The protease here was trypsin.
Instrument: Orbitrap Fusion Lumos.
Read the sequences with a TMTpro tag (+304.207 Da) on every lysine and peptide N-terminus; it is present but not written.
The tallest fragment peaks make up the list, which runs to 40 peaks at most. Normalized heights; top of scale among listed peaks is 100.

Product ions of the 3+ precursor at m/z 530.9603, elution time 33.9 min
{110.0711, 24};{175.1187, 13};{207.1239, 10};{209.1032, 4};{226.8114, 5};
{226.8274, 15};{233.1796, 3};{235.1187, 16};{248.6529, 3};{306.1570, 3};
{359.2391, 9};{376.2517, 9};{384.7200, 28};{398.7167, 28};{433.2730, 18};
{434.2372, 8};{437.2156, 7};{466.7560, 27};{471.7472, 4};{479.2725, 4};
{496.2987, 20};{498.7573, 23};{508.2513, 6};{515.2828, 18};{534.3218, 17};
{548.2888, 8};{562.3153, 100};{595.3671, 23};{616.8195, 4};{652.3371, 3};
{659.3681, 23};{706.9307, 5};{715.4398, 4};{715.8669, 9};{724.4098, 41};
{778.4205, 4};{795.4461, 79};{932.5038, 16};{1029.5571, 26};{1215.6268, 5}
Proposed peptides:
1. AGEPHAEVHALR [very high, 99%]
Calculated monoisotopic mass: 1589.8599 Da | Explained intensity: 88% | Bonds covered: 11 of 11 | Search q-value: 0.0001 | Measured neutral mass: 1589.859 Da | Order not fixed by the main ion series: none
Fragment matches: 562.32 b3, 795.45 y7, 724.41 y6, 398.72 b5²⁺, 466.76 y8²⁺, 1029.56 y9, 110.07 immonium H, 498.76 b7²⁺, 595.37 y5, 659.37 b4, 496.30 y4, 433.27 b2, 515.28 y9²⁺, 534.32 a3, 932.50 y8, 235.12 PH internal, 175.12 y1, 207.12 PH-CO internal, 359.24 y3, 376.25 b1, 548.29 b8²⁺, 434.24 b6²⁺, 437.22 HAEV internal, 1215.63 y11, 778.42 b5-H2O, 209.10 HA internal, 479.27 y4-NH3, 616.82 b9²⁺, 306.16 PHA internal, 248.65 y4²⁺, 652.34 b10²⁺